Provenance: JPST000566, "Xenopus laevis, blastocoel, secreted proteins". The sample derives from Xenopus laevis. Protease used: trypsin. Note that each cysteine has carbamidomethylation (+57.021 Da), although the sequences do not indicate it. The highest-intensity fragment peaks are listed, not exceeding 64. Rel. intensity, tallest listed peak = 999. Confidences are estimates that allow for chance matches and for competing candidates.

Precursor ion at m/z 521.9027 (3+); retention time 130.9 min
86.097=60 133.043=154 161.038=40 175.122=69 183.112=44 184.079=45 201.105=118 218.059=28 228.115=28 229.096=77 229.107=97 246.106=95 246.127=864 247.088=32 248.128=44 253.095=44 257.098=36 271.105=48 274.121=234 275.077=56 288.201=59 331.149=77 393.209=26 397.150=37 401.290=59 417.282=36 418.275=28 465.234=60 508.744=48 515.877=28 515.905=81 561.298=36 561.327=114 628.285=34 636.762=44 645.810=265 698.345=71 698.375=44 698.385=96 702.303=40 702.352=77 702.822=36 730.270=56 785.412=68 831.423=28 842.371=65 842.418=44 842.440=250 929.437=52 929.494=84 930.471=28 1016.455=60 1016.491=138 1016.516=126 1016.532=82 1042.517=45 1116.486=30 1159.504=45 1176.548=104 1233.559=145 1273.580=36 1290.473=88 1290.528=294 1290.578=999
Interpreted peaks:
175.122,y1 +R
288.201,y2 +L
401.290,y3 +L
561.327,y4 +C
698.375,y5 +H
785.412,y6 +S
393.209,y6^2
842.440,y7 +G
929.437,y8 +S
465.234,y8^2
1016.491,y9 +S
508.744,y9^2
1176.548,y10 +C
1233.559,y11 +G
1290.578,y12 +G
645.810,y12^2
702.352,y13^2 +L
274.121,b2 +CL
331.149,b3 +G
1159.504,y10-17
1273.580,y12-17
636.762,y12-18^2
133.043,a1
246.127,a2
515.905,prec-18^3
218.059,int. GC
86.097,imm. L/I
Peptide call: CLGGCSSGSHCLLR
Reliability: weak, 50%
Alternative assignments: CIGGCSSGSHCLLR, weak, 50%
I/L variants: identical fragment masses.